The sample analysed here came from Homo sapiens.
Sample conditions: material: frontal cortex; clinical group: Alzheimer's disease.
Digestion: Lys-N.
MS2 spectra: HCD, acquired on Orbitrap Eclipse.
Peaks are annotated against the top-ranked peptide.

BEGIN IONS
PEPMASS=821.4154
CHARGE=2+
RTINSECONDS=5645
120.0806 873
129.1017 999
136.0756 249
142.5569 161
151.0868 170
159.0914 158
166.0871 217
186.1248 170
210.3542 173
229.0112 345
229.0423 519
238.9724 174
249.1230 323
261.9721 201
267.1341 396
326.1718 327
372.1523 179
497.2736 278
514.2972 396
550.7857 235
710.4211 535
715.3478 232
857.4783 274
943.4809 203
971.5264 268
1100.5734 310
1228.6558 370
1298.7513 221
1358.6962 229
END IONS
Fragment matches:
| m/z | ion |
|---|---|
| 120.0806 | imm(F) |
| 166.0871 | y1 |
| 186.1248 | b1 |
| 249.1230 | y2-H2O |
| 267.1341 | y2 |
| 372.1523 | int NEQ |
| 497.2736 | b4-NH3 |
| 514.2972 | b4 |
| 550.7857 | b9²⁺ |
| 710.4211 | b6 |
| 857.4783 | b7 |
| 971.5264 | b8 |
| 1100.5734 | b9 |
| 1228.6558 | b10 |
| 1358.6962 | b11-NH3 |
Interpretation: (cam)-KTLNPVFNEQFTF, probability 75%; alternatively K(cam)TLNPVFNEQFTF, probability 10%
The doubt is over which residue is modified.
Protein match: Synaptotagmin-1 (SYT1, P21579)
Organism: Homo sapiens
Precursor neutral mass: 1640.816 Da